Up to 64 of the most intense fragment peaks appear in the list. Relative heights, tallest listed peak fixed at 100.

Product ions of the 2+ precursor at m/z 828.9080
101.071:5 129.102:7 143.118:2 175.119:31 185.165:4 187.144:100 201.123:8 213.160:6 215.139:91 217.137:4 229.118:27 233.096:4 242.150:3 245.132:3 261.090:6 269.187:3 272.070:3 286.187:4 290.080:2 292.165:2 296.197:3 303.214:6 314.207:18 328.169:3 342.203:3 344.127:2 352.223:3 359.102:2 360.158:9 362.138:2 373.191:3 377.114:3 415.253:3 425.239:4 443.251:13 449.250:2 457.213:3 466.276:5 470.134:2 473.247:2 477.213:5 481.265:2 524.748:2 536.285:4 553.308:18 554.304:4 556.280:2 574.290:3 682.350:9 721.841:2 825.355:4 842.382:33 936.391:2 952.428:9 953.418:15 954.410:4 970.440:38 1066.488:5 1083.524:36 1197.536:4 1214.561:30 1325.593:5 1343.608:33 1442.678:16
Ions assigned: 101.071 = Imm-Q; 175.119 = y1+; 185.165 = int(LV-CO); 187.144 = a2+; 201.123 = int(VE-CO); 213.160 = int(LV); 215.139 = b2+; 217.137 = int(ML-CO); 229.118 = int(VE); 233.096 = int(EM-CO); 242.150 = int(LQ); 245.132 = int(ML); 261.090 = int(EM); 272.070 = int(C[Carbamidomethyl]E-H2O); 286.187 = y2-NH3+; 290.080 = int(C[Carbamidomethyl]E); 292.165 = int(YK); 296.197 = b3-H2O+; 303.214 = y2+; 314.207 = b3+; 342.203 = int(LVE); 359.102 = int(C[Carbamidomethyl]ES-H2O); 360.158 = int(VEM); 373.191 = int(MLQ); 377.114 = int(C[Carbamidomethyl]ES); 415.253 = a4+; 425.239 = b4-H2O+; 443.251 = b4+; 449.250 = y3-NH3+; 466.276 = y3+; 477.213 = y7-NH3++; 536.285 = y4-NH3+; 553.308 = y4+; 556.280 = b5-H2O+; 574.290 = b5+; 682.350 = y5+; 721.841 = y11++; 825.355 = y6-NH3+; 842.382 = y6+; 952.428 = y7-H2O+; 953.418 = y7-NH3+; 970.440 = y7+; 1066.488 = y8-NH3+; 1083.524 = y8+; 1197.536 = y9-NH3+; 1214.561 = y9+; 1325.593 = y10-H2O+; 1343.608 = y10+; 1442.678 = y11+
Suggested sequence: TLVEMLQC[Carbamidomethyl]ESYKR
Reliability: high
Molecular formula: C70H117N19O23S2 | Theoretical neutral mass: 1655.8011 Da | Error: +0.2 ppm | Intensity explained: 93% | Observed mass: 1655.801 Da

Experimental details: Recorded for this sample: run type: standard. The experiment used HCD for fragmentation. These are synthetic peptides, not a digest.